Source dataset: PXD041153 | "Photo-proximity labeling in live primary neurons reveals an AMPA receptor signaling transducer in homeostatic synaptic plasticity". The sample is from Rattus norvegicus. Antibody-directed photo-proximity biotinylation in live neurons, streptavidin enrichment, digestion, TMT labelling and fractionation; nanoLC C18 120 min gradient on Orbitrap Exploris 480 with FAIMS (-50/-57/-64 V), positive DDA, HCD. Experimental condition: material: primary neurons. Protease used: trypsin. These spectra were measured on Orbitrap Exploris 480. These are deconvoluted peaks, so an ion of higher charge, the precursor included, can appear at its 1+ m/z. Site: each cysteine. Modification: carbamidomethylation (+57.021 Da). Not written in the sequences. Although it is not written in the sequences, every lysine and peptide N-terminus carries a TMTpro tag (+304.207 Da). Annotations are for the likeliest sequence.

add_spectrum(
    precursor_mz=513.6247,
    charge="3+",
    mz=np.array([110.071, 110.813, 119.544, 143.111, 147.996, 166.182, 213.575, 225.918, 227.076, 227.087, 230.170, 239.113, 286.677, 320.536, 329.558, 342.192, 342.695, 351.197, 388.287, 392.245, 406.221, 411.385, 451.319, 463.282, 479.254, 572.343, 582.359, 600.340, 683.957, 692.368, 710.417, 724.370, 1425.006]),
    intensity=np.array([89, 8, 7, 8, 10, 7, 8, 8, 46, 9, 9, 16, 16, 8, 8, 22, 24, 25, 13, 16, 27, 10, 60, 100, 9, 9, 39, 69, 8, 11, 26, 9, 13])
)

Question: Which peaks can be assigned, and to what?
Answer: 451.319 is y1 | 582.359 is y2 | 710.417 is y3 | 392.245 is b1 | 463.282 is b2 | 600.340 is b3 | 351.197 is b4^2+ | 479.254 is b6^2+ | 342.192 is b4-18^2+ | 406.221 is b5-18^2+ | 572.343 is a3 | 239.113 is internal-HT | 110.071 is immonium H

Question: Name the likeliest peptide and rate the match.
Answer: SAHTQQMK
How sure: 99%

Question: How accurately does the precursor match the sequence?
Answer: Compared with the calculated m/z (513.6250), the error amounts to -0.6 ppm.

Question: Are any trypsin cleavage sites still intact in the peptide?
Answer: No missed cleavages.

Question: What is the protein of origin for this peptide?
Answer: Protein unc-13 homolog A (Unc13a, Q62768), residues 667 to 674.

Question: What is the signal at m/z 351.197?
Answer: m/z 351.197 is assigned as b4^2+, that is, the first 4 residues (SAHT), charge 2+.